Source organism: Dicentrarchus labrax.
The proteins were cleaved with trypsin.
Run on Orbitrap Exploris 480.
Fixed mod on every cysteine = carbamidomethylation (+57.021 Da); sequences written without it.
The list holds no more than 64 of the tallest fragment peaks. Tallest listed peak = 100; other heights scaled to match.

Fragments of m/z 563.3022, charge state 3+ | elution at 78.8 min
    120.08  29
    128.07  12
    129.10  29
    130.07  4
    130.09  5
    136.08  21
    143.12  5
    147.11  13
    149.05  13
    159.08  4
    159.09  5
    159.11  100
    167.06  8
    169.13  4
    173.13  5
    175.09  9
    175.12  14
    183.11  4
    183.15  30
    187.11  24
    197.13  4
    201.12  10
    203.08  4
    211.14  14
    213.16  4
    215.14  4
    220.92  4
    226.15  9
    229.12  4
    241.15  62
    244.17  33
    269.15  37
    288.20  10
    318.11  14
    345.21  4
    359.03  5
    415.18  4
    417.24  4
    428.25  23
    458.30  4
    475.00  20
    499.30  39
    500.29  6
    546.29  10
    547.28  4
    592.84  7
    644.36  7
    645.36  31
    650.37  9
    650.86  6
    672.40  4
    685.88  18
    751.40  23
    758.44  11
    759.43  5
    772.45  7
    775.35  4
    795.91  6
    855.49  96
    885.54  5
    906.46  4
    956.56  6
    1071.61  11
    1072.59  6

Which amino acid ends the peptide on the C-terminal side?
K = lysine.

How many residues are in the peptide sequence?
16 residues.

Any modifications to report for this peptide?
Modifications to report: none.

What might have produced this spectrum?
#1 SVMADIDALKADITPK, probability 0.99

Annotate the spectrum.
129.10 y1-H2O, 130.09 y1-NH3, 147.11 y1, 159.11 a2, 187.11 b2, 226.15 y2-H2O, 244.17 y2, 318.11 MAD internal, 345.21 y3, 415.18 ADID internal, 428.25 DALK internal, 458.30 y4, 592.84 y11²⁺, 644.36 y6, 650.37 y12²⁺, 685.88 y13²⁺, 751.40 y14²⁺, 772.45 y7, 885.54 y8, 956.56 y9, 1071.61 y10